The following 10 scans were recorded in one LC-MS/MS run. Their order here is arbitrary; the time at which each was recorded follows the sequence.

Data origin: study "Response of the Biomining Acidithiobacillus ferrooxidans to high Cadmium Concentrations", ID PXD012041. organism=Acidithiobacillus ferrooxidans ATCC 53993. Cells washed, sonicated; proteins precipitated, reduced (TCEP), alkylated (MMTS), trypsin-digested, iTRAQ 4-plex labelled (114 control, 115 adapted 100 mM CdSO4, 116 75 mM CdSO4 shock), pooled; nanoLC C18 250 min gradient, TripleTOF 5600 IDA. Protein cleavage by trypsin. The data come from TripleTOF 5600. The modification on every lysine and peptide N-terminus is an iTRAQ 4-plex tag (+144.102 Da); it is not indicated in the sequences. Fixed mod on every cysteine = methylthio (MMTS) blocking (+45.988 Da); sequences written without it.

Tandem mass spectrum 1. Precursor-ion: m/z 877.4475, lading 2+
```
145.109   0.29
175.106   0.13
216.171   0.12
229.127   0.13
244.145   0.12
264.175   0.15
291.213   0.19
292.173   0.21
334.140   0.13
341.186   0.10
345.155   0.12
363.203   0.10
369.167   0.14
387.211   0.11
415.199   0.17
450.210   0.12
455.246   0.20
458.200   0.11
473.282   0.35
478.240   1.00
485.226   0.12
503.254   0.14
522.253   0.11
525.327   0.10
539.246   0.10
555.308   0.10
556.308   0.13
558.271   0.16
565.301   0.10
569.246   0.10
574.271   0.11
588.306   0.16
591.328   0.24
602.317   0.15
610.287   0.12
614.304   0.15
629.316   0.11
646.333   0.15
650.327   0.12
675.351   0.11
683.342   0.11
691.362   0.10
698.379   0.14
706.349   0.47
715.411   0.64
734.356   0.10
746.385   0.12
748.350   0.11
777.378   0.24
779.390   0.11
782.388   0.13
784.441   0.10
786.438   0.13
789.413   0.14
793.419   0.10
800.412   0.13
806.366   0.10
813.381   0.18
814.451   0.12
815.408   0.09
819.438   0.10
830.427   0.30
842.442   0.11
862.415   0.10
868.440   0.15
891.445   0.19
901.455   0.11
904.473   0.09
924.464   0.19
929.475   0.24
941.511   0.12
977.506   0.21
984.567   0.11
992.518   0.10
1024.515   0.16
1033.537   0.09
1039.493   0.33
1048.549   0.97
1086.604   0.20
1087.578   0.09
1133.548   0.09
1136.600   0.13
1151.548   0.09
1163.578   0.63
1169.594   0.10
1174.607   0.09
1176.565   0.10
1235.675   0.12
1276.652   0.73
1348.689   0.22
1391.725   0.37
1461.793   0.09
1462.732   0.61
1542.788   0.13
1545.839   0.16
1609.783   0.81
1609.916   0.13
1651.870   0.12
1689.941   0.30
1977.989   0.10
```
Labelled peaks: 473.282 is y4, 602.317 is y5 +E, 715.411 is y6 +I, 830.427 is y7 +D, 977.506 is y8 +F, 1048.549 is y9 +A, 1163.578 is y10 +D, 1276.652 is y11 +I, 1462.732 is y13 +AD, 292.173 is b1 +F, 478.240 is b3 +AD, 591.328 is b4 +I, 706.349 is b5 +D, 777.378 is b6 +A, 924.464 is b7 +F, 1039.493 is b8 +D, 229.127 is y2-17, 698.379 is y6-17, 868.440 is prec-18^2, 334.140 is DAF internal, 145.109 is tag ion
Best match: FADIDAFDIEVQAR - 99%
Eluted at 127.8 min

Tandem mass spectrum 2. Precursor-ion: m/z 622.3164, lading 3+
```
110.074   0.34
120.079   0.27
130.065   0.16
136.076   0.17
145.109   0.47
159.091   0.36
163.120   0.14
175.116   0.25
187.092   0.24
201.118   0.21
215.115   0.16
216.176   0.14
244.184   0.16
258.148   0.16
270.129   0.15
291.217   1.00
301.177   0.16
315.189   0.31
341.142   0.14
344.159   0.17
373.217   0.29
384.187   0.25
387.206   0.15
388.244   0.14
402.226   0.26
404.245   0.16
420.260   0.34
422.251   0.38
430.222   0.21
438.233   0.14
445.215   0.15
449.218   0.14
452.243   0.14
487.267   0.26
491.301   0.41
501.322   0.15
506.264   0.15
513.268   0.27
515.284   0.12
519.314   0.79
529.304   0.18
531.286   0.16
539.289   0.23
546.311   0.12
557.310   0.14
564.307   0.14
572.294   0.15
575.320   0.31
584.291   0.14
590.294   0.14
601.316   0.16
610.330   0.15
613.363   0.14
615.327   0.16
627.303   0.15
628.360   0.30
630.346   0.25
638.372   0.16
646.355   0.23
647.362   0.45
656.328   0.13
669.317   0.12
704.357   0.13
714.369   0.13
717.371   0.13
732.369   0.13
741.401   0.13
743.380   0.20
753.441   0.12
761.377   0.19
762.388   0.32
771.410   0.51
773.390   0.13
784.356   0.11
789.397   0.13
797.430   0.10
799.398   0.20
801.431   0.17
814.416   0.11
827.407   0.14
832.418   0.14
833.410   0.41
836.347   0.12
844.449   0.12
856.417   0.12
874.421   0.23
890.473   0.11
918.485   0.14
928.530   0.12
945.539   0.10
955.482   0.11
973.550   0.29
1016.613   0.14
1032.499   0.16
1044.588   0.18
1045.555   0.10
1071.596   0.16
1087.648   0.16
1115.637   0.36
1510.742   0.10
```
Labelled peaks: 291.217 is y1 +K, 422.251 is y2 +M, 519.314 is y3 +P, 647.362 is y4 +Q, 244.184 is b1 +V, 373.217 is b2 +E, 557.310 is b4 +PS, 771.410 is b6 +VD, 918.485 is b7 +F, 1032.499 is b8 +N, 404.245 is y2-18, 630.346 is y4-17, 539.289 is b4-18, 638.372 is b5-18, 120.079 is imm. F, 159.091 is imm. W, 145.109 is tag ion
Best match: VEPSVDFNWQPMK - 99%
Eluted at 113.8 min

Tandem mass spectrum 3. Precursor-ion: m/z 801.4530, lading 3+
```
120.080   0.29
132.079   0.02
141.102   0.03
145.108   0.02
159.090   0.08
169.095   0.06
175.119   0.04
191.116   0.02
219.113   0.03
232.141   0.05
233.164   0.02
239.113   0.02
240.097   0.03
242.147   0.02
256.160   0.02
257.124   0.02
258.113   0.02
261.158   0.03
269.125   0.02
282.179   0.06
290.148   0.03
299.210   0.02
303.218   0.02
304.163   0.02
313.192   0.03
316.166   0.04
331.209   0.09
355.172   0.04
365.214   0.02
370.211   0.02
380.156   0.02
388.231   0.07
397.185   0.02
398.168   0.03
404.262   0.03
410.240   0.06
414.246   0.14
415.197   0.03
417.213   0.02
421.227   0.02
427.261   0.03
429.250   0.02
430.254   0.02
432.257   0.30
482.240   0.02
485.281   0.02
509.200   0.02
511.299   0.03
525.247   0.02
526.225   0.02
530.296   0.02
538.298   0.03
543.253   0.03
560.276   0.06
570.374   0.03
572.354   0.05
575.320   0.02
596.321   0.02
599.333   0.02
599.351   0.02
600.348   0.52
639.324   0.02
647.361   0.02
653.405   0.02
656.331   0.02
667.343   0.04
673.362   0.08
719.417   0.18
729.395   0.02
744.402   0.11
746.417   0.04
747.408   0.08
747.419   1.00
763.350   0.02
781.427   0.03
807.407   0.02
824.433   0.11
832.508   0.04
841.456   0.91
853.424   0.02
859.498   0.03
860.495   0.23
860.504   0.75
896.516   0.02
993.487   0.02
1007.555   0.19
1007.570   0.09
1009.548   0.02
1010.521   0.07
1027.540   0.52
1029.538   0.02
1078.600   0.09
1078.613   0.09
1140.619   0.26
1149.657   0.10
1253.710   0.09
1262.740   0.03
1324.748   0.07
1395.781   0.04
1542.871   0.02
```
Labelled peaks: 175.119 is y1 +R, 304.163 is y2 +E, 560.276 is y4 +QQ, 673.362 is y5 +L, 744.402 is y6 +A, 841.456 is y7 +P, 421.227 is y7^2, 1027.540 is y8 +W, 1140.619 is y9 +L, 1253.710 is y10 +L, 1324.748 is y11 +A, 1395.781 is y12 +A, 1542.871 is y13 +F, 232.141 is b1 +S, 331.209 is b2 +V, 432.257 is b3 +T, 600.348 is b5 +PA, 747.419 is b6 +F, 860.504 is b7 +L, 1007.570 is b8 +F, 1078.600 is b9 +A, 1149.657 is b10 +A, 1262.740 is b11 +L, 415.197 is y3-17, 543.253 is y4-17, 656.331 is y5-17, 824.433 is y7-17, 1010.521 is y8-17, 414.246 is b3-18, 511.299 is b4-18, 729.395 is b6-18, 303.218 is a2, 404.262 is a3, 572.354 is a5, 832.508 is a7, 191.116 is AF-28 internal, 219.113 is AF internal, 233.164 is FL-28 internal, 257.124 is QQ internal, 261.158 is FL internal, 282.179 is PAL internal, 316.166 is PAF internal, 370.211 is LQQ internal, 410.240 is PALQ internal, 417.213 is TPAF internal, 429.250 is PAFL internal, 538.298 is PALQQ internal, 647.361 is PAFLFA internal, 667.343 is PALQQE internal, 120.080 is imm. F, 159.090 is imm. W
Best match: SVTPAFLFAALLWPALQQER - 99%
Eluted at 192.5 min

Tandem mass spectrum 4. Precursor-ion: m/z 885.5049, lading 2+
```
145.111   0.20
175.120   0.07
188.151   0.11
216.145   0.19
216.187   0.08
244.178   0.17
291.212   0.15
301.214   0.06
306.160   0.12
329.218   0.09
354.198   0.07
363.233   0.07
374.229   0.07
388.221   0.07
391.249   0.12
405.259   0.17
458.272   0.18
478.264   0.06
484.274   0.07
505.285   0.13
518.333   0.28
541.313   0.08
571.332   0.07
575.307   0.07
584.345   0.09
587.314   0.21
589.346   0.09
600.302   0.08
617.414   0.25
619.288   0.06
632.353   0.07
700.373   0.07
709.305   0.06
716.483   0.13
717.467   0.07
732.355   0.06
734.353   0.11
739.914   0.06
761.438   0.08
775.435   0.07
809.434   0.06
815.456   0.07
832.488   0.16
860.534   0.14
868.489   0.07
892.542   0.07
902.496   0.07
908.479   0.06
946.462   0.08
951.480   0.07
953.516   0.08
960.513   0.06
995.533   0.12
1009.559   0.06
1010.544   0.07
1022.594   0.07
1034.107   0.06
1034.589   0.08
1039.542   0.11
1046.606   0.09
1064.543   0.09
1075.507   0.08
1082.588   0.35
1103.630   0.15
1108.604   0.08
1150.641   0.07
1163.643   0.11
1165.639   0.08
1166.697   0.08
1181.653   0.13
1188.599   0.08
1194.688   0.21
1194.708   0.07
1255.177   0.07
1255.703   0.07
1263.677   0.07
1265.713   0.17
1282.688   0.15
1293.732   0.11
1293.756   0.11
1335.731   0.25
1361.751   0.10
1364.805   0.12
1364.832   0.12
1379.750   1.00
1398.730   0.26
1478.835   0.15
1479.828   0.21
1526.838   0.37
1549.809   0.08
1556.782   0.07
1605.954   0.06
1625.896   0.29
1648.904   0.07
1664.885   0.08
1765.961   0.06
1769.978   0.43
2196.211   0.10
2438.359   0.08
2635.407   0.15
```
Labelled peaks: 175.120 is y1 +R, 761.438 is y7, 832.488 is y8 +A, 995.533 is y9 +Y, 1082.588 is y10 +S, 1181.653 is y11 +V, 1282.688 is y12 +T, 1379.750 is y13 +P, 1526.838 is y14 +F, 244.178 is b1 +V, 391.249 is b2 +F, 589.346 is b4 +PT, 775.435 is b6 +VS, 1009.559 is b8 +YA, 1108.604 is b9 +V, 815.456 is y8-17, 1163.643 is y11-18, 1361.751 is y13-18, 571.332 is b4-18
Best match: VFPTVSYAVITTATR - 99%
Eluted at 125.7 min

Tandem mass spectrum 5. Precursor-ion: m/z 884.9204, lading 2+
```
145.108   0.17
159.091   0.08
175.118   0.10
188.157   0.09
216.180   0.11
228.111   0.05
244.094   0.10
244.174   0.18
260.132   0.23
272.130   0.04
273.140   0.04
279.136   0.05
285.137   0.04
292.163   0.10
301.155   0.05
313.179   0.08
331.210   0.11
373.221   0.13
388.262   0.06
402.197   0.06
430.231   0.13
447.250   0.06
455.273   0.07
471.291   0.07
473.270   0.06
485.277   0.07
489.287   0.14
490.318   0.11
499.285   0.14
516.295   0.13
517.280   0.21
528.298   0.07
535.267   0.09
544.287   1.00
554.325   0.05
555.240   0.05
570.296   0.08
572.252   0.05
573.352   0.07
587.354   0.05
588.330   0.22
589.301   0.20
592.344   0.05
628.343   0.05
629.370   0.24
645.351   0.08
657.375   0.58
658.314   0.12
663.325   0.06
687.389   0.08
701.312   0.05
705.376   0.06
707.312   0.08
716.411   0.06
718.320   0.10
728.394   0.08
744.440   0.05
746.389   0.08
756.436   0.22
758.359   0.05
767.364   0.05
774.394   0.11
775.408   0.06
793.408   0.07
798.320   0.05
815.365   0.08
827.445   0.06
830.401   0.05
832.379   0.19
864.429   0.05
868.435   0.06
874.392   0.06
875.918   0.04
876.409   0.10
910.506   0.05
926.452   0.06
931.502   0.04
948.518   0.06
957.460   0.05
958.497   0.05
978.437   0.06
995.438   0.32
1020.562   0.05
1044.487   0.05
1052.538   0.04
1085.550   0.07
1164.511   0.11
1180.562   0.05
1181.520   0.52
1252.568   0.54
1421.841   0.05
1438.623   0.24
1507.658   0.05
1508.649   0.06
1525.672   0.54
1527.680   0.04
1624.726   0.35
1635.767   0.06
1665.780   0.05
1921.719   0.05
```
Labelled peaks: 175.118 is y1 +R, 718.320 is y5, 832.379 is y6 +N, 995.438 is y7 +Y, 1181.520 is y8 +W, 1252.568 is y9 +A, 1438.623 is y10 +W, 1525.672 is y11 +S, 244.174 is b1 +V, 331.210 is b2 +S, 517.280 is b3 +W, 588.330 is b4 +A, 774.394 is b5 +W, 1180.562 is b8 +YNE, 572.252 is y4-17, 701.312 is y5-17, 1507.658 is y11-18, 1508.649 is y11-17, 499.285 is b3-18, 216.180 is a1, 489.287 is a3, 875.918 is prec-18^2, 876.409 is prec-17^2, 159.091 is imm. W
Best match: VSWAWYNENWNR - 99%
Eluted at 114.8 min

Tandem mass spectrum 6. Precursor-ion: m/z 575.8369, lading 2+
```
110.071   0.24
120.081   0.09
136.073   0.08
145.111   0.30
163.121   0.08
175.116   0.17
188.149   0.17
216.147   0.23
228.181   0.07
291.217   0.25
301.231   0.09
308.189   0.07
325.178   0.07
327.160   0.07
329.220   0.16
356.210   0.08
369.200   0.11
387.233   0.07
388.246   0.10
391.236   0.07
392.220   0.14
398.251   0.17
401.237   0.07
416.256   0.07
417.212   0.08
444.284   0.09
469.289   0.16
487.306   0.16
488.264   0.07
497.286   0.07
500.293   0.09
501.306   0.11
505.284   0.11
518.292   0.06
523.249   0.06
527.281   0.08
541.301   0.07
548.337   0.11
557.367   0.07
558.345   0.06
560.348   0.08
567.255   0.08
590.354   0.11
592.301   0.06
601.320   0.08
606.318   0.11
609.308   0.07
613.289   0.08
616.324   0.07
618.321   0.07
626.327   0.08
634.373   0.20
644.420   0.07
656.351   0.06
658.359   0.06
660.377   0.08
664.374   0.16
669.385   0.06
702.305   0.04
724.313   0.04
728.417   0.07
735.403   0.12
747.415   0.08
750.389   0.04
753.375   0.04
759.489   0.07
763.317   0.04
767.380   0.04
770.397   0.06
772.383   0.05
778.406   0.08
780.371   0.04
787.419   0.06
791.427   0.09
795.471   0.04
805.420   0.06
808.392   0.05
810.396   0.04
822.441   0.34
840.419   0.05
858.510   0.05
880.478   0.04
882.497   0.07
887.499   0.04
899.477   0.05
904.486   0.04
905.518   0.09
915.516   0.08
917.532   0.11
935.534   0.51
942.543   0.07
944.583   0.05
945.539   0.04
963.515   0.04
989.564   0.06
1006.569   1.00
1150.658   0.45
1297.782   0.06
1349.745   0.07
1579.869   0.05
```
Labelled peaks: 175.116 is y1 +R, 664.374 is y5, 735.403 is y6 +A, 822.441 is y7 +S, 935.534 is y8 +L, 216.147 is b1 +A, 416.256 is b3 +LS, 487.306 is b4 +A, 634.373 is b5 +F, 805.420 is y7-17, 917.532 is y8-18, 398.251 is b3-18, 469.289 is b4-18, 188.149 is a1, 301.231 is a2, 1150.658 is prec, 120.081 is imm. F
Best match: ALSAFLQTR - 99%
Eluted at 91.7 min

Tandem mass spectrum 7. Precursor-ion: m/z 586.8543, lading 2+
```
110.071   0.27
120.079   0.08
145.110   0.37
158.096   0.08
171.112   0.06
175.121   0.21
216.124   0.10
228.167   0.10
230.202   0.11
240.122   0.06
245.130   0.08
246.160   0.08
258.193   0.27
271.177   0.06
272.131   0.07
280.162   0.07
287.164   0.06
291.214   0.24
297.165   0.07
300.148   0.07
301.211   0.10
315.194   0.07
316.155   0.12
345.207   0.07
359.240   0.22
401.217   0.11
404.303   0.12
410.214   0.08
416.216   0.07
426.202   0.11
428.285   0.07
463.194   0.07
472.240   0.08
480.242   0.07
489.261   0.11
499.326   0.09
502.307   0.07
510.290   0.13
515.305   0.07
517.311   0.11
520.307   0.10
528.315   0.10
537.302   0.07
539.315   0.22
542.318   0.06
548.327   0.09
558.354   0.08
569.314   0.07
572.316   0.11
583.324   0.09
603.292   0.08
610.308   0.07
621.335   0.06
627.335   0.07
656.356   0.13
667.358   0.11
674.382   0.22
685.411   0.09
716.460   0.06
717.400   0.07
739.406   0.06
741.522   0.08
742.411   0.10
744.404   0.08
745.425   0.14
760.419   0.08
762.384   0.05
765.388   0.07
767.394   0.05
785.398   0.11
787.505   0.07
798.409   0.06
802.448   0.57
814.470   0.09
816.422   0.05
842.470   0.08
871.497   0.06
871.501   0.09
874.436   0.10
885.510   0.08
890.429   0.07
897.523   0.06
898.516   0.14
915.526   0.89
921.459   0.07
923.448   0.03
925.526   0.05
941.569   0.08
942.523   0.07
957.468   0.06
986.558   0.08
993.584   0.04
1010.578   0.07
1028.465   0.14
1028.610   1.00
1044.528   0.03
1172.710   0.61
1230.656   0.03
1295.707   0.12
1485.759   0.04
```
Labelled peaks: 175.121 is y1 +R, 359.240 is y3 +AI, 674.382 is y6 +SVE, 745.425 is y7 +A, 802.448 is y8 +G, 915.526 is y9 +I, 258.193 is b1 +L, 499.326 is b4 +IGA, 814.470 is b7 +SVE, 885.510 is b8 +A, 158.096 is y1-17, 271.177 is y2-17, 897.523 is y9-18, 898.516 is y9-17, 230.202 is a1, 1172.710 is prec, 145.110 is tag ion
Best match: LIGASVEAIR - 99%
Eluted at 83.4 min

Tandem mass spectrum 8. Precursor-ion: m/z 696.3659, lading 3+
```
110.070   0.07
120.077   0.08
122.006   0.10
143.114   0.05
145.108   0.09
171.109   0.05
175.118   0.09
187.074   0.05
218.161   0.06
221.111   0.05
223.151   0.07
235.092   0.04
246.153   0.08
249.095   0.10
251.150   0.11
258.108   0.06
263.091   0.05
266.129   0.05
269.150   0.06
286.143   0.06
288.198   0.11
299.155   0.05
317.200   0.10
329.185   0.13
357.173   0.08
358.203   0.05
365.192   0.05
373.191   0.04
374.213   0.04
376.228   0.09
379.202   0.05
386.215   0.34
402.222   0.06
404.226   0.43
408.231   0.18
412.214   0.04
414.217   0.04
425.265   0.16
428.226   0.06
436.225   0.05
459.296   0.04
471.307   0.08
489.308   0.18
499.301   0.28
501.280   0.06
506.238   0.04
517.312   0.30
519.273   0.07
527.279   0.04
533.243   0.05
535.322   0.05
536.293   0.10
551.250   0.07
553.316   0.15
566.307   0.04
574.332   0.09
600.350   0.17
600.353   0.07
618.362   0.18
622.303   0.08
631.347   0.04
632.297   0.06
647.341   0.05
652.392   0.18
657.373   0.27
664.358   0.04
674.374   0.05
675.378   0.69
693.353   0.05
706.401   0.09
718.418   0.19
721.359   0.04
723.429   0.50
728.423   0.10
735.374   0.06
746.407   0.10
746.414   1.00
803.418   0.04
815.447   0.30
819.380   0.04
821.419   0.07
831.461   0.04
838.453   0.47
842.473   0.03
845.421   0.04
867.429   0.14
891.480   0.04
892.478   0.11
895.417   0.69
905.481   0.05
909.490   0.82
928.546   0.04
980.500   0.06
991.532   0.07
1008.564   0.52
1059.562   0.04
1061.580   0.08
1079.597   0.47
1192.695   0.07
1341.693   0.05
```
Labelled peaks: 175.118 is y1 +R, 288.198 is y2 +L, 425.265 is y3 +H, 553.316 is y4 +Q, 652.392 is y5 +V, 723.429 is y6 +A, 838.453 is y7 +D, 909.490 is y8 +A, 1008.564 is y9 +V, 1079.597 is y10 +A, 1192.695 is y11 +L, 1341.693 is y12 +C, 735.374 is y14^2 +GA, 246.153 is b1 +T, 317.200 is b2 +A, 404.226 is b3 +S, 517.312 is b4 +I, 618.362 is b5 +T, 675.378 is b6 +G, 746.414 is b7 +A, 895.417 is b8 +C, 408.231 is y3-17, 536.293 is y4-17, 706.401 is y6-17, 821.419 is y7-17, 891.480 is y8-18, 892.478 is y8-17, 991.532 is y9-17, 1061.580 is y10-18, 386.215 is b3-18, 499.301 is b4-18, 600.350 is b5-18, 657.373 is b6-18, 218.161 is a1, 376.228 is a3, 187.074 is AD internal, 235.092 is CL-28 internal, 251.150 is HL internal, 258.108 is ADA internal, 263.091 is CL internal, 286.143 is VAD internal, 365.192 is VQH internal, 110.070 is imm. H, 145.108 is tag ion
Best match: TASITGACLAVADAVQHLR - 99%
Eluted at 178.1 min

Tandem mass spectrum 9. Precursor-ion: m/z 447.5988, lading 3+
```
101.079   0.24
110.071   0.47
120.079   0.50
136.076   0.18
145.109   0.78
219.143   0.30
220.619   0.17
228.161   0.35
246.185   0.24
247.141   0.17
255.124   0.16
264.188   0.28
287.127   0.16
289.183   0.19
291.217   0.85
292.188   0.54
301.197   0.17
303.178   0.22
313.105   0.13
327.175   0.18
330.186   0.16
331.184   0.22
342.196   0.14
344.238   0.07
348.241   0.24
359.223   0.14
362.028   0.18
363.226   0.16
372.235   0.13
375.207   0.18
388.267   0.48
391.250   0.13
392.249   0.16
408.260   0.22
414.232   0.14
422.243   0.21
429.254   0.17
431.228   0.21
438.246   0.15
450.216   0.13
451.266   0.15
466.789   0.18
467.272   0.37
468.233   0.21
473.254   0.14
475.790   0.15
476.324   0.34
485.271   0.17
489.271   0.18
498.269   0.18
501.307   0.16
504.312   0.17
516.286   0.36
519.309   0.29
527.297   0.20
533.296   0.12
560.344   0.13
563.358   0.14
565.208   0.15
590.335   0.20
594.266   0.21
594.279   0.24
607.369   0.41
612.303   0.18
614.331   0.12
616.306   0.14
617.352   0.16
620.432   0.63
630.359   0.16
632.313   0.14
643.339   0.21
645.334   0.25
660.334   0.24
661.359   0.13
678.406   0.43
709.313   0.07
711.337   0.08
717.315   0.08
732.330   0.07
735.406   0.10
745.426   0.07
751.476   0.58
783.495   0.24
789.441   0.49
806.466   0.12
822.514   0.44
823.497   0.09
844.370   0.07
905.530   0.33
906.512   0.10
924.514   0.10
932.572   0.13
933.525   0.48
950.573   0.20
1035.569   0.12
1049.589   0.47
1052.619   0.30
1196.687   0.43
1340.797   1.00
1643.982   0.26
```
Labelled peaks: 291.217 is y1 +K, 620.432 is y3 +GK, 751.476 is y4 +M, 822.514 is y5 +A, 950.573 is y6 +Q, 475.790 is y6^2, 391.250 is b2 +FV, 519.309 is b3 +Q, 590.335 is b4 +A, 933.525 is y6-17, 467.272 is y6-17^2, 264.188 is a1, 120.079 is imm. F, 145.109 is tag ion
Best match: FVQAMGKK - 90%
Eluted at 47.5 min

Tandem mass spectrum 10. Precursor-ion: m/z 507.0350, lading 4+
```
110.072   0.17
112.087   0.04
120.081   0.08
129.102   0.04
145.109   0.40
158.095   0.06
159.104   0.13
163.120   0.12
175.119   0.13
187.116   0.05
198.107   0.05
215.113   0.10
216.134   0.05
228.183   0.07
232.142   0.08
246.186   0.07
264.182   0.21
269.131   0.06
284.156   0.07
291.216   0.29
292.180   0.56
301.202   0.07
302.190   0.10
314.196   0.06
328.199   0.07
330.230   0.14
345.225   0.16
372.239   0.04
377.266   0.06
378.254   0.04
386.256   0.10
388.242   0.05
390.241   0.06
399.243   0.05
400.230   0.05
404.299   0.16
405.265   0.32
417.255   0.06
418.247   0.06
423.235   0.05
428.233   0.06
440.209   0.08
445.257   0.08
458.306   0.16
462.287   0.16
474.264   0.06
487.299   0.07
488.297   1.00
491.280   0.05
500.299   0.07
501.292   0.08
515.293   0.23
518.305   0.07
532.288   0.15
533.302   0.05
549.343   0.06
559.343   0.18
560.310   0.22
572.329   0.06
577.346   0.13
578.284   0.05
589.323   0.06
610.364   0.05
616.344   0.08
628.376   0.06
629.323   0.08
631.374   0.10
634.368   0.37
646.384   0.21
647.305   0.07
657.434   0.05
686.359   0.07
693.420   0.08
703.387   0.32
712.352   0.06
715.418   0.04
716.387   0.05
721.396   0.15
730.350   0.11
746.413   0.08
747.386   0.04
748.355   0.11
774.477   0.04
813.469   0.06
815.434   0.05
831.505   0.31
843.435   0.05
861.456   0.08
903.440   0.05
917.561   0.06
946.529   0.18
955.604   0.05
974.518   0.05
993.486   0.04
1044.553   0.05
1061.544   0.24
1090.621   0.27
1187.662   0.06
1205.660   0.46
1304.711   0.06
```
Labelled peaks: 175.119 is y1 +R, 232.142 is y2 +G, 345.225 is y3 +I, 458.306 is y4 +L, 646.384 is y6 +ST, 1090.621 is y9 +DGK, 1205.660 is y10 +D, 1304.711 is y11 +V, 292.180 is b1 +F, 405.265 is b2 +I, 577.346 is b4 +TA, 634.368 is b5 +G, 721.396 is b6 +S, 158.095 is y1-17, 215.113 is y2-17, 328.199 is y3-17, 628.376 is y6-18, 1187.662 is y10-18, 716.387 is y13-17^2, 488.297 is b3-18, 559.343 is b4-18, 703.387 is b6-18, 264.182 is a1, 377.266 is a2, 417.255 is GKS internal, 518.305 is GKST internal, 532.288 is DGKS internal, 112.087 is imm. R-17, 120.081 is imm. F, 145.109 is tag ion
Best match: FITAGSVDDGKSTLIGR - 99%
Eluted at 89.5 min